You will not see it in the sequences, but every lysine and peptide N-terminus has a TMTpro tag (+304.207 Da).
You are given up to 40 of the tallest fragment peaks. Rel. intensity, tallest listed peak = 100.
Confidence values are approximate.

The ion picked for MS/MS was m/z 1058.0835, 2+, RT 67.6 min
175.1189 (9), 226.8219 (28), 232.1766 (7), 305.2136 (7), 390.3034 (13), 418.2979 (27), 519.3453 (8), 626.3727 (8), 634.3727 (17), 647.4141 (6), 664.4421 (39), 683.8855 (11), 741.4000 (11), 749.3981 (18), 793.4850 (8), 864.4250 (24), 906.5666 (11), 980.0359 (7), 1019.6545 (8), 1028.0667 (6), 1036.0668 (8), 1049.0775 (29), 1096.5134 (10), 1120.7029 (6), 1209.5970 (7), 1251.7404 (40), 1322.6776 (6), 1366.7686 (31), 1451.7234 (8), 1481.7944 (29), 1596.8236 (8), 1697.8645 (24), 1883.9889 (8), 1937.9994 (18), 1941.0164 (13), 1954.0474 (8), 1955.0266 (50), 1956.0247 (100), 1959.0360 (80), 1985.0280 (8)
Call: LTDDDMTIIEGKR
Confidence: 0.99
Molecular formula: C78[13C]14H157N19[15N]4O30S; Backbone bonds with an ion: 11 of 12; Neutral mass: 2114.152 Da; Residues whose order the peaks leave open: G11-K12
Fragment annotation:
m/z 175.1189: y(1)
m/z 305.2136: intact tag
m/z 390.3034: a(1)
m/z 418.2979: b(1)
m/z 519.3453: b(2)
m/z 626.3727: y(8)^2
m/z 634.3727: b(3)
m/z 647.4141: y(3)-NH3
m/z 664.4421: y(3)
m/z 683.8855: y(9)^2
m/z 741.4000: y(10)^2
m/z 749.3981: b(4)
m/z 793.4850: y(4)
m/z 864.4250: b(5)
m/z 906.5666: y(5)
m/z 1019.6545: y(6)
m/z 1049.0775: p-H2O^2
m/z 1096.5134: b(7)
m/z 1120.7029: y(7)
m/z 1209.5970: b(8)
m/z 1251.7404: y(8)
m/z 1322.6776: b(9)
m/z 1366.7686: y(9)
m/z 1451.7234: b(10)
m/z 1481.7944: y(10)
m/z 1596.8236: y(11)
m/z 1697.8645: y(12)

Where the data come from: Cleaved with trypsin. What were the spectra measured on? Orbitrap Fusion Lumos.